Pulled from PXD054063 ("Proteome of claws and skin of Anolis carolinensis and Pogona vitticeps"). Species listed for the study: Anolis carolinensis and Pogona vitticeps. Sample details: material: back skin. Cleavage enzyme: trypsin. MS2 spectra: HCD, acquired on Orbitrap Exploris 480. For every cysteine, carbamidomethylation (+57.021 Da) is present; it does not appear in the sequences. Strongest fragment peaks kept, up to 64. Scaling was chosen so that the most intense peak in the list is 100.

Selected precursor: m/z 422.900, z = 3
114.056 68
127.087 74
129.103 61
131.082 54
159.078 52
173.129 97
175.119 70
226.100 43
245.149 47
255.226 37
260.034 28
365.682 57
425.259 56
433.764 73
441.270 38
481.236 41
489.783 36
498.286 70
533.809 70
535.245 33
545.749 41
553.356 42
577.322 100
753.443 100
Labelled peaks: 175.119 [y1]; 425.259 [y3]; 553.356 [y4]; 753.443 [y6]; 433.764 [y7^2]; 498.286 [y8^2]; 533.809 [y9^2]; 577.322 [y10^2]; 114.056 [b1]; 131.082 [SA-CO internal]; 159.078 [SA internal]
Candidate peptides: {"(+42.01)-ASAELAEKLHR": "99%"}
Monoisotopic mass: 1265.6728 Da
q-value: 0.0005
From protein: EF-hand domain-containing protein D1 (EFHD1, A0A6J0T393)
Organism: Pogona vitticeps
Residues the ladder does not order: A6-E7, L9-H10